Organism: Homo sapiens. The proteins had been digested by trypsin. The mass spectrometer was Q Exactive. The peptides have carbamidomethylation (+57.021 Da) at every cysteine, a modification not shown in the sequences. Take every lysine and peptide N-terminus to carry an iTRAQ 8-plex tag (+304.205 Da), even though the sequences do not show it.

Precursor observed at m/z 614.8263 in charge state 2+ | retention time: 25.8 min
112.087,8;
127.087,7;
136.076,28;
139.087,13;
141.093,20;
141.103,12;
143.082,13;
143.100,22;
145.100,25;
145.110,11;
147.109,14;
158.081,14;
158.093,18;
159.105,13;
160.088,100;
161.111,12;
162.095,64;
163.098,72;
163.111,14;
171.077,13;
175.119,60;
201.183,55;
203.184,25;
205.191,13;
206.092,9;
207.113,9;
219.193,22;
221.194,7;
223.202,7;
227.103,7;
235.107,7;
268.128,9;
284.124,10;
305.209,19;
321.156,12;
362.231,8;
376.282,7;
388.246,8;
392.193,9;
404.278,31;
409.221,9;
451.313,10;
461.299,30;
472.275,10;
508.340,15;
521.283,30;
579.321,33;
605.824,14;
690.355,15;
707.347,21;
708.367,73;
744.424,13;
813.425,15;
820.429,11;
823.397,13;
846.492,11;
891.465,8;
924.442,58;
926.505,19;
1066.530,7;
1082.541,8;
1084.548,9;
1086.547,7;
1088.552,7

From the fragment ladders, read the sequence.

Precursor: m/z 614.8263; charge: 2+; neutral mass: 1227.638 Da.

Here is the y series, read from the C-terminus and starting from water plus a proton (19.018):
y1 175.119: +156.101 = R
y3 409.221: +234.102 = a mass that would fit A + Y, or F + S, or H + P
y5 579.321: +170.100 = a mass that would fit A + V, or G + L/I
y6 708.367: +129.046 = E
y7 823.397: +115.030 = D
Mass difference, last y ion to MH+: 405.25 = T with the terminal +304.21

b ions, from the N-terminus, starting at a proton (1.007):
b2 521.283: +520.276 = a mass that would fit D + T, or E + S, after taking off the terminal +304.21
b? 707.347: +186.064 = a mass that would fit W, or A + D, or E + G
b? 820.429: +113.082 = L/I
b? 891.465: +71.036 = A
From the last b ion up to MH+ less water: 319.17 = a mass that would fit R + Y

The complement of y 579.321 lies 57.02 from b 707.347: G
The complement of y 175.119 lies 163.07 from b 891.465: Y

The matching sequence is TDEGIAYR, which has a calculated mass of 1227.640 Da. Note that the steps do not separate L from I.

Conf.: 0.99
Interpreted peaks:
ion	m/z
immonium R-NH3	112.087
immonium Y	136.076
y1-NH3	158.093
y1	175.119
intact tag	305.209
y2-NH3	321.156
y3-NH3	392.193
y3	409.221
b2	521.283
y5	579.321
precursor-H2O 2+	605.824
y6-H2O	690.355
b4	707.347
y6	708.367
b5	820.429
y7	823.397
b6	891.465